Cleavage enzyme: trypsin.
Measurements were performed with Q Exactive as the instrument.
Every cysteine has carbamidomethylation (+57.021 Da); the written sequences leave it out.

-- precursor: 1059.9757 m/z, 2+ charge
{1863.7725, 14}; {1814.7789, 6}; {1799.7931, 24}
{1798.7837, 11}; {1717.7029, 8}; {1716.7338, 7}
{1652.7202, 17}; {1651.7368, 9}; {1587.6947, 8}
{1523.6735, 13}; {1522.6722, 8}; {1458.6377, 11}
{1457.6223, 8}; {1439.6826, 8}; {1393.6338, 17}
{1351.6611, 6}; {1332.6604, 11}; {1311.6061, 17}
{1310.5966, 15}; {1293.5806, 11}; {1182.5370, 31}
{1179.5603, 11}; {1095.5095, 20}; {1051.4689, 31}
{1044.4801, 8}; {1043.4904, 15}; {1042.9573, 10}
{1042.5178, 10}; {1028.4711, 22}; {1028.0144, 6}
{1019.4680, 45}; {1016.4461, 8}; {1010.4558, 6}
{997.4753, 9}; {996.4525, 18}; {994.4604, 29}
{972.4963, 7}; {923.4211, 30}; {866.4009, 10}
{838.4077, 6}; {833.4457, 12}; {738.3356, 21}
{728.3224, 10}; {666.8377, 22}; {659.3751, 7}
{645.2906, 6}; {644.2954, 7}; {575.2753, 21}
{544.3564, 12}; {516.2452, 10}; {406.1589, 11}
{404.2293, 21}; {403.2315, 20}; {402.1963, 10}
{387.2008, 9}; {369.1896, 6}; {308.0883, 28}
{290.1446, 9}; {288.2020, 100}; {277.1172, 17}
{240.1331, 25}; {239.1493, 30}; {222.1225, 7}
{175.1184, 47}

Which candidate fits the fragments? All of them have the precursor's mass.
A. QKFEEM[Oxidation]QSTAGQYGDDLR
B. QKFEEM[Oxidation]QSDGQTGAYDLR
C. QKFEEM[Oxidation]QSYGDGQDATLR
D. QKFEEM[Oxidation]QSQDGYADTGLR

Answer: A (QKFEEM[Oxidation]QSTAGQYGDDLR). b and y ions matched to peaks: 14 for A, 9 for B, 7 for C and 7 for D.

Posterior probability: 0.99
Peaks accounted for: 175.1184 -> y1, 288.2020 -> y2, 403.2315 -> y3, 575.2753 -> y5, 738.3356 -> y6, 866.4009 -> y7, 923.4211 -> y8, 994.4604 -> y9, 1095.5095 -> y10, 1182.5370 -> y11, 1310.5966 -> y12, 1457.6223 -> y13, 404.2293 -> b3, 1716.7338 -> b15, 1293.5806 -> y12-NH3, 1393.6338 -> y13-CH4SO, 1522.6722 -> y14-CH4SO, 1798.7837 -> y16-CH4SO, 239.1493 -> b2-H2O, 240.1331 -> b2-NH3, 387.2008 -> b3-NH3, 516.2452 -> b4-NH3, 644.2954 -> b5-H2O, 645.2906 -> b5-NH3, 1652.7202 -> b15-CH4SO, 1051.4689 -> precursor-NH3^2+, 277.1172 -> int FE, 406.1589 -> int FEE, 1311.6061 -> y12 isotope, 1458.6377 -> y13 isotope, 1523.6735 -> y14-CH4SO isotope